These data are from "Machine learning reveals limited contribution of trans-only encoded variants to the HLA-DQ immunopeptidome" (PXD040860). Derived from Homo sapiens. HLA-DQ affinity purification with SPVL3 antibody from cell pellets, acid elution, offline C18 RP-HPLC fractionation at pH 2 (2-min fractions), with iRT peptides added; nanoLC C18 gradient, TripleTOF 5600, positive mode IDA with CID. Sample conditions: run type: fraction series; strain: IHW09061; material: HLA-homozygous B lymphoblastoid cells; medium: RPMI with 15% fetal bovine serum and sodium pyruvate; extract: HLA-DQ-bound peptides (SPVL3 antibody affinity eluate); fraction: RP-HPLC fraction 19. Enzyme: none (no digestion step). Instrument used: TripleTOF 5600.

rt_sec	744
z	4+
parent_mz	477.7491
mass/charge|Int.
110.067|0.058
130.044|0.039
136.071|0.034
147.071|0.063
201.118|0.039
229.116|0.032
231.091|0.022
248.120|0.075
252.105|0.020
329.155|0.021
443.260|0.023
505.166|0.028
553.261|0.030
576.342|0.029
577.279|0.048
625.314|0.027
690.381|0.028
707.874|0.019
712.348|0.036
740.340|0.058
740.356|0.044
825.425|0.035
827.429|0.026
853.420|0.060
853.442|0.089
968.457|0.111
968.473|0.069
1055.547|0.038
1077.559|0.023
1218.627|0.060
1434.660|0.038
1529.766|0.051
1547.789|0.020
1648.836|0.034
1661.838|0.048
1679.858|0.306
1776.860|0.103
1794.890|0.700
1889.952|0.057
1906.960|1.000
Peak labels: y1 147.07; a2 201.12; b2 229.12; y2-NH3 231.09; y2 248.12; int(HN) 252.11; int(DGR) 329.16; int(NSKI) 443.26; y5 576.34; b6 690.38; a7 825.43; y7 827.43; b7 853.42; y9 1055.55; b10 1218.63; b13-H2O 1529.77; b13 1547.79; y14-H2O 1661.84; y14 1679.86; y15-H2O 1776.86; y15 1794.89
Peptide call: LDGRTFYIDHNSKITQ [firm]
PTMs: none
Calculated monoisotopic mass: 1906.9537 Da
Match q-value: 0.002
Taxon: Homo sapiens
Neutral mass: 1906.967 Da